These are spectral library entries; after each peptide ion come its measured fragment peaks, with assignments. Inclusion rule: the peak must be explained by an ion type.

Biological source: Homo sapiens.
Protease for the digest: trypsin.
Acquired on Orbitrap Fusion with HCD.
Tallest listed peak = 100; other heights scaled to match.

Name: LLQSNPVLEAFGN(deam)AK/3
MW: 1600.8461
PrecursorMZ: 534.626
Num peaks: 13
120.081 88 imm F
129.103 53 y1-18
199.181 85 a2
202.084 22 int. SN
216.100 27 int. QS
218.151 100 y2
227.176 28 b2
243.134 65 int. LE
390.198 77 y4
537.266 46 y5
556.311 66 b5
608.305 80 y6
850.427 67 y8
How sure: confident, 98%